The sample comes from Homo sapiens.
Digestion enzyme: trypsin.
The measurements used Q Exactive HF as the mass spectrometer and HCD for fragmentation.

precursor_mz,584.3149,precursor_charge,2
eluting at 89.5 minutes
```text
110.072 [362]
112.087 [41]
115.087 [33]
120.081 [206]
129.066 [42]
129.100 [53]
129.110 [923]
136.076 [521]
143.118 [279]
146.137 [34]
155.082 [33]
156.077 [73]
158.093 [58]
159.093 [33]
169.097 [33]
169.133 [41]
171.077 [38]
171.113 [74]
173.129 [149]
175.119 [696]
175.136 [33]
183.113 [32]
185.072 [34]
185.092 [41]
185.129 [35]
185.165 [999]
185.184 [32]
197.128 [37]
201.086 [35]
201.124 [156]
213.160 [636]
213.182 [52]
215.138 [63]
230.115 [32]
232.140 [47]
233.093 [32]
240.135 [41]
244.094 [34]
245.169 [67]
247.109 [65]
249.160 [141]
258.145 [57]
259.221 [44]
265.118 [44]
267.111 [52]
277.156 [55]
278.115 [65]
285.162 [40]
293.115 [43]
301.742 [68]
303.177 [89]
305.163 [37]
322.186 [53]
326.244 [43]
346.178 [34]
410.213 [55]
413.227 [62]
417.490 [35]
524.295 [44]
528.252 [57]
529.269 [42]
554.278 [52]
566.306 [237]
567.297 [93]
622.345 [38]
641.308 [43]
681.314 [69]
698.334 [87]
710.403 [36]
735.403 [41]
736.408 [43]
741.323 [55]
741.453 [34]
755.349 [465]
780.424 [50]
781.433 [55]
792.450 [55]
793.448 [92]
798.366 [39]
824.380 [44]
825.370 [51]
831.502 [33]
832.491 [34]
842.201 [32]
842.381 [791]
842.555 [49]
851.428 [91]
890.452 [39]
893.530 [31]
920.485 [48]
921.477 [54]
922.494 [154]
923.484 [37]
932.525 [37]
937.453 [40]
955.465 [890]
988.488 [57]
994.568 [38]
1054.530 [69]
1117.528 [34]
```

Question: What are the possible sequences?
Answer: IVLSGGSTMFR [99%]

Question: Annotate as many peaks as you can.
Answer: 185.165 a2, 955.465 y9, 842.381 y8, 175.119 y1, 213.160 b2, 755.349 y7, 120.081 Imm-F, 201.124 int. LS, 173.129 int. LS-CO, 698.334 y6, 1054.530 y10, 158.093 y1-NH3, 258.145 int. LSG, 322.186 y2, 554.278 y4, 824.380 y8-H2O, 326.244 b3, 641.308 y5, 112.087 Imm-R-NH3, 240.135 int. LSG-H2O, 937.453 y9-H2O, 305.163 y2-NH3, 183.113 int. LS-H2O

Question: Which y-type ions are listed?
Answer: y1, y2, y4, y5, y6, y7, y8, y9 and y10.

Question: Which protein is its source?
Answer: Actin-related protein 3 (ACTR3, P61158), residues 319 to 329.